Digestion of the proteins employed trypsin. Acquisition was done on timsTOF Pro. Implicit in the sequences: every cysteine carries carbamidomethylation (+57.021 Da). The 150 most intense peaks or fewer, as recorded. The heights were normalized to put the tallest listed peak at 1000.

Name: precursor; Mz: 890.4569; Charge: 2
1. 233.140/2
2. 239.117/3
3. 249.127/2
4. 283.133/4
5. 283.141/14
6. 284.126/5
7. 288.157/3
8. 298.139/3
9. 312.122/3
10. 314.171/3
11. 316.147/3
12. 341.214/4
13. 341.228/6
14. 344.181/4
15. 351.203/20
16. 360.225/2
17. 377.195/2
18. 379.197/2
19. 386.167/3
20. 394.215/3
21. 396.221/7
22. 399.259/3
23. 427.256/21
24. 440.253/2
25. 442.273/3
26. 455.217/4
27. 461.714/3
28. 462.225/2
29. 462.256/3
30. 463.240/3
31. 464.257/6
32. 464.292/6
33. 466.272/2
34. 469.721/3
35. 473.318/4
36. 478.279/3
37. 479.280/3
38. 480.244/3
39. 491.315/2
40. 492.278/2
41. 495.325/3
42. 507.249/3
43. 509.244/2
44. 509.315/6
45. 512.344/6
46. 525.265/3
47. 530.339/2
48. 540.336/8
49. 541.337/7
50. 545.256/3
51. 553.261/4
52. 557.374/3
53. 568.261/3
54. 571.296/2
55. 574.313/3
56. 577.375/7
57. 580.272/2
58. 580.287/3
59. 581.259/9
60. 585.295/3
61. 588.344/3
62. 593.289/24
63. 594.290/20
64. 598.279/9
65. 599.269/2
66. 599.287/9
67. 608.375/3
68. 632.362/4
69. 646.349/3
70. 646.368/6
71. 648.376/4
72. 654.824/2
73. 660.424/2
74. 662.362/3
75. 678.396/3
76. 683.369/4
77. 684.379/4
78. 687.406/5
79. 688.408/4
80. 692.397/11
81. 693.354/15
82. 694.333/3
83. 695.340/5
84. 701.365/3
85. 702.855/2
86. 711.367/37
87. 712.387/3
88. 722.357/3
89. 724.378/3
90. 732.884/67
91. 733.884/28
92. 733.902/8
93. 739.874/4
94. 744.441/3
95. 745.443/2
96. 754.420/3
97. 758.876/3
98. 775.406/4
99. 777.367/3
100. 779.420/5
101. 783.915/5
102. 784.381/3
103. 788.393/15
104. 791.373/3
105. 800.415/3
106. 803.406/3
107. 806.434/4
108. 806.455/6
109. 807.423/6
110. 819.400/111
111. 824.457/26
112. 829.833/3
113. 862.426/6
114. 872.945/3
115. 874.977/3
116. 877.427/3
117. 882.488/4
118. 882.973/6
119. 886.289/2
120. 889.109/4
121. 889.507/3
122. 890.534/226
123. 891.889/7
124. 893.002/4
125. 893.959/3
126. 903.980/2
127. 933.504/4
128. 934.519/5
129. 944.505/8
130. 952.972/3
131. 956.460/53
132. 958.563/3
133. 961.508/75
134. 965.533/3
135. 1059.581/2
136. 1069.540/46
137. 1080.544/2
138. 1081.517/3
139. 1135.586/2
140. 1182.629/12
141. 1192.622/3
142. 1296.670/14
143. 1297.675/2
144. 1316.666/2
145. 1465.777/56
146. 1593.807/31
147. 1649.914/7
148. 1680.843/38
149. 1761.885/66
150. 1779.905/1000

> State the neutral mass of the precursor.
The neutral mass is 1778.899 Da, from (m/z − 1.00728) × 2.

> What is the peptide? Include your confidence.
VSEPANILHPEEFAAR
Conf.: 99%

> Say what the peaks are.
1779.905 → precursor
819.400 → y7
961.508 → b9
732.884 → y13++
956.460 → y8
1069.540 → y9
1680.843 → y15
711.367 → b7
1593.807 → y14
824.457 → b8
693.354 → b7-H2O
788.393 → y14-H2O++
1296.670 → y11
283.141 → PAN internal
1182.629 → y10
581.259 → b6-NH3
598.279 → b6
396.221 → PANI internal
646.368 → PANILH internal
807.423 → b8-NH3
806.434 → b8-H2O
683.369 → a7
316.147 → b3
724.378 → y13-NH3++
478.279 → NILH internal
288.157 → a3
803.406 → b15++
758.876 → b14-H2O++
298.139 → b3-H2O
580.272 → b6-H2O
1297.675 → y11 M+1

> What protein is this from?
Probable cytosol aminopeptidase (pepA, Q9A7M9), residues 182 to 197.